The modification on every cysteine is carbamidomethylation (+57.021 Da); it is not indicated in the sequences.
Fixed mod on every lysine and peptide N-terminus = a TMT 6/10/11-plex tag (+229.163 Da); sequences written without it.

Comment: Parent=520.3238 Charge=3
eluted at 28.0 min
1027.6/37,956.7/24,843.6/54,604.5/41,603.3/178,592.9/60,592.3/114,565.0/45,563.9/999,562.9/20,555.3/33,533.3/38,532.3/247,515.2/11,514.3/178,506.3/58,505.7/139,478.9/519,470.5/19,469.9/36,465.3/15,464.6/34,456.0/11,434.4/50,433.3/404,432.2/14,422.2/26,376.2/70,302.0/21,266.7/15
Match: LSIEGNIAVGK
Confidence: confident
PTMs: only the fixed ones
Chemical formula: C64[13C]8H125N15[15N]2O20
Theoretical neutral mass: 1557.9496 Da
Mass error: -0.0 ppm
Share of listed intensity explained: 83%
Protein's organism: Homo sapiens
Measured neutral mass: 1557.950 Da
Order not fixed by the main ion series: L1-N6
Fragment assignments:
* 563.9 = b9²⁺
* 478.9 = b7²⁺
* 433.3 = y2
* 532.3 = y3
* 603.3 = y4
* 505.7 = b8-H2O²⁺ or b8-NH3²⁺
* 592.3 = b10²⁺
* 376.2 = y1
* 843.6 = b6
* 434.4 = y2 M+1
* 533.3 = y3 M+1
* 1027.6 = b8
* 469.9 = b7-H2O²⁺
* 422.2 = b6²⁺

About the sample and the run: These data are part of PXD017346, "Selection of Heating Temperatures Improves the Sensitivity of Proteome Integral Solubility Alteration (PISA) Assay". Species: Homo sapiens. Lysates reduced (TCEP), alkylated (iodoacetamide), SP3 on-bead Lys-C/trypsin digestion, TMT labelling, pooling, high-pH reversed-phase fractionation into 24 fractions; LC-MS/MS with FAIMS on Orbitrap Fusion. The sample: material: cell line lysate. The digest was prepared with trypsin. Instrument = Orbitrap Fusion; fragmentation = CID. The fragment scans are low resolution (about ±0.5 m/z).